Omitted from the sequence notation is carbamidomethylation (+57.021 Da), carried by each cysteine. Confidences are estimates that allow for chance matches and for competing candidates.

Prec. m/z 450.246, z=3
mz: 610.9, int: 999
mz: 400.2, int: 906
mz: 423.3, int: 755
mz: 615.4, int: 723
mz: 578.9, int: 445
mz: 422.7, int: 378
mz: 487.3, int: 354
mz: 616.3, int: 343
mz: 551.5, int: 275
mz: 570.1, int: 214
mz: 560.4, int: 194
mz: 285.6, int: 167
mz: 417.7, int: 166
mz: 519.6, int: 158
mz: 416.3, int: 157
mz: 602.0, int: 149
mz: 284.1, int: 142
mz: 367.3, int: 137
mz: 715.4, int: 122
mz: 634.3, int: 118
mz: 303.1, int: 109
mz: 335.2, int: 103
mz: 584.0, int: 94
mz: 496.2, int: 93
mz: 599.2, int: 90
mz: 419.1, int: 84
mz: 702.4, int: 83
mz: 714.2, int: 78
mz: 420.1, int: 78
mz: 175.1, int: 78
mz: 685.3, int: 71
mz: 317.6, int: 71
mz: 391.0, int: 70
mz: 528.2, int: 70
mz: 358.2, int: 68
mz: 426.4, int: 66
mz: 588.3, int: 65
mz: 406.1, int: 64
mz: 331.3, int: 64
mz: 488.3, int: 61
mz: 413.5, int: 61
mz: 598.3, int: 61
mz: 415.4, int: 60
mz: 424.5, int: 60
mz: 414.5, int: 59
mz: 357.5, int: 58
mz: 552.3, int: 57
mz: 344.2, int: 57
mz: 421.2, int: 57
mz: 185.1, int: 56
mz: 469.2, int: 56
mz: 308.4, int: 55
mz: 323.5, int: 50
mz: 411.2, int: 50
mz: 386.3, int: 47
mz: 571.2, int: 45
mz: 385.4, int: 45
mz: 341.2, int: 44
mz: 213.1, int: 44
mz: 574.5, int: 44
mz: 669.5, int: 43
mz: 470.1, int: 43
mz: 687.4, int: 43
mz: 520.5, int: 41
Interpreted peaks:
  175.1 y1
  213.1 b2-17
  303.1 y2
  367.3 y6^2
  416.3 y3
  422.7 b7-18^2 or y7-18^2
  487.3 y4 or b4
  496.2 y8^2
  551.5 y9-18^2
  560.4 y9^2
  578.9 b10-18^2
  599.2 b5-17
  602.0 y10-18^2
  610.9 y10^2
  634.3 y5
  715.4 b6
Putative IDs: {"KTQEEVM(ox)ALKR": "99%"}
PTMs: oxidation on M7 | Share of listed intensity explained: 39% | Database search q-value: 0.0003 | Observed mass: 1347.716 Da | Stretches of unproven order: M7-A8

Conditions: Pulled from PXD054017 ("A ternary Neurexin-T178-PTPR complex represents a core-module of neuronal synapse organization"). Organisms in this study: Mus musculus and Rattus norvegicus. The sample: material: brain membrane fraction; treatment: affinity purification with anti-NXPH1; method: Orbitrap Elite, CID top10. The digestion used trypsin. Note that fragmentation was by CID. Fragments were measured at unit resolution, so match them within 0.5 m/z.